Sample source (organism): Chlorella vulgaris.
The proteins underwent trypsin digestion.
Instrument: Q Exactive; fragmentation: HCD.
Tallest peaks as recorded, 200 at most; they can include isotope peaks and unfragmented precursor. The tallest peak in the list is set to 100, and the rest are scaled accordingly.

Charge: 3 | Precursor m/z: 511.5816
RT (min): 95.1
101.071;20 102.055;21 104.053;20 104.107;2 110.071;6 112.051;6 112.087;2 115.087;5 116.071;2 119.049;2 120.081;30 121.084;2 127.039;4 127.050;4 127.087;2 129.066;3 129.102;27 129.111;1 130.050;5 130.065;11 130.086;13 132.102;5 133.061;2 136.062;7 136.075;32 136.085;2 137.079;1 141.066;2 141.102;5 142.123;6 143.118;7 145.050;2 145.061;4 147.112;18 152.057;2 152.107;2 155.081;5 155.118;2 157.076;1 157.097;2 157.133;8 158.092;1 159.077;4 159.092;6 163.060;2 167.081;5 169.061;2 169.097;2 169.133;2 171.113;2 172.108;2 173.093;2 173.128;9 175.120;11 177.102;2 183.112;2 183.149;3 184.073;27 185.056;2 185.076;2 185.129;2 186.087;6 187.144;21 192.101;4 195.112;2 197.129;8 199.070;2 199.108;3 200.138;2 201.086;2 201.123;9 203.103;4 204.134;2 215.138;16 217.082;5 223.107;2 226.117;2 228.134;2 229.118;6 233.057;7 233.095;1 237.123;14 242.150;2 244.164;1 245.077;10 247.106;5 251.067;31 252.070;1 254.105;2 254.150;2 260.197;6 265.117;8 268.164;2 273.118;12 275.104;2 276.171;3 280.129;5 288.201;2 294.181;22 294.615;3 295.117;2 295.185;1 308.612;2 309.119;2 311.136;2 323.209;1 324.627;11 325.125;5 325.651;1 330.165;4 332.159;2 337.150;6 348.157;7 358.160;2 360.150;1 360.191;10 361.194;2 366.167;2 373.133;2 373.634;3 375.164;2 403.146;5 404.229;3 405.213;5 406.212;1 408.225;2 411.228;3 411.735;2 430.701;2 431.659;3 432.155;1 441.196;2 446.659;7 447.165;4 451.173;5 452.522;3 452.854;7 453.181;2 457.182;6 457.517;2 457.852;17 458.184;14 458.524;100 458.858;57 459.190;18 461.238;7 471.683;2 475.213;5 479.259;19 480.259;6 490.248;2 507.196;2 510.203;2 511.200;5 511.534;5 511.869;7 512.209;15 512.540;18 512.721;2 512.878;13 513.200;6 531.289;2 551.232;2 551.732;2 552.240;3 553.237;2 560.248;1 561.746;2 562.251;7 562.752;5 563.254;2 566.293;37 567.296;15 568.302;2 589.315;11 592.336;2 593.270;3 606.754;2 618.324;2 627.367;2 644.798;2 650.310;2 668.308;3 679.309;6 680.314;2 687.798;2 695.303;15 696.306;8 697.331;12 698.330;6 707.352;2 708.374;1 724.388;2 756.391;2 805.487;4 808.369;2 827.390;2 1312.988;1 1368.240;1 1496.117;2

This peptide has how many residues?
Peptide length = 13 residues.

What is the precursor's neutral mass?
Result 1531.723 Da; calc: (m/z − 1.00728) × 3.

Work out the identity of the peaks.
  147.112 y1
  294.181 y2
  479.259 y4
  566.293 y5
  697.331 y6
  215.138 b2
  592.336 b5
  707.352 b6
  129.102 y1-H2O
  130.086 y1-NH3
  276.171 y2-H2O
  404.229 y3-H2O
  405.213 y3-NH3
  808.369 y7-H2O
  197.129 b2-H2O
  360.191 b3-H2O
  461.238 b4-H2O
  187.144 a2
  273.118 int(SGQ)
  330.165 int(TLD)
  348.157 int(TYT-H2O)
  358.160 int(LDE)
  366.167 int(TYT)
  101.071 Imm-Q
  102.055 Imm-E
  104.053 Imm-M
  120.081 Imm-F
  136.075 Imm-Y
  121.084 Imm-F iso1
  137.079 Imm-Y iso1
  295.185 y2 iso1
  361.194 b3-H2O iso1
  480.259 y4 iso1
  567.296 y5 iso1
  568.302 y5 iso2
  698.330 y6 iso1

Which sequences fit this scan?
LTYTLDEMSGQFK
Reliability: high, 99%